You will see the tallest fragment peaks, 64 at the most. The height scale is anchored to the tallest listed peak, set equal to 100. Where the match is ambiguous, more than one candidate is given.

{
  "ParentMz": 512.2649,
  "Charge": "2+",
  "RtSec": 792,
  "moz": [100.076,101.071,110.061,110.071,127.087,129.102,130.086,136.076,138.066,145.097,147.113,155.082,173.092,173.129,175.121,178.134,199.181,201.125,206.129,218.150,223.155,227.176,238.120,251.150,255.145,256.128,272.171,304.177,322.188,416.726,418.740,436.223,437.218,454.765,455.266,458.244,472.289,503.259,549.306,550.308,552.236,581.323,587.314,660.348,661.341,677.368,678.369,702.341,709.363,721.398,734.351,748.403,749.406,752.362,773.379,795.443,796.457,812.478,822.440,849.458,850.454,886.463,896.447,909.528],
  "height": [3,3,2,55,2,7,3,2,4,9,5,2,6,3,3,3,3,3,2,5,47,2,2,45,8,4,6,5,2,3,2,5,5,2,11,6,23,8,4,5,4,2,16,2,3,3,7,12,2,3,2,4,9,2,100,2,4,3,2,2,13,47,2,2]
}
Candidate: HLADDSIPR (confident)
Chemical formula: C43H70N14O15
Precursor mass error: +0.7 ppm
Bond coverage: 7 of 8
Protein: Kynureninase (kynU, F0RAN9)
Residues: 262-270
Taxon: Cellulophaga lytica
Order taken from the database: S6-I7
Peak annotations: 110.071 (immonium H), 173.129 (internal-SI-CO), 175.121 (y1), 201.125 (internal-SI), 223.155 (a2), 251.150 (b2), 255.145 (y2-NH3), 272.171 (y2), 304.177 (b3-H2O), 322.188 (b3), 437.218 (b4), 455.266 (y4-NH3), 472.289 (y4), 503.259 (precursor-H2O(2+)), 552.236 (b5), 587.314 (y5), 702.341 (y6), 734.351 (b7-H2O), 752.362 (b7), 773.379 (y7), 886.463 (y8)
Likely interfering peptide: ATTAQISMAK/2 at m/z 511.27, with 147.113 (y1), 173.092 (b2), 218.150 (y2), 436.223 (y4), 549.306 (y5), 677.368 (y6), 748.403 (y7)

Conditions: The study's record names Cellulophaga lytica and Pseudosulfitobacter pseudonitzschiae. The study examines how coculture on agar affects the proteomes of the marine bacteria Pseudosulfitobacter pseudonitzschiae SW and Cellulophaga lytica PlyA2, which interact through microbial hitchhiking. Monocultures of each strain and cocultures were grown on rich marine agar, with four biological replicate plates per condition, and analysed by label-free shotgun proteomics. Sample conditions: material: cells from agar colonies; medium: RMAR agar (1.2% agar). The enzyme used for digestion was trypsin. Spectra were recorded on Orbitrap Exploris 480 using HCD fragmentation.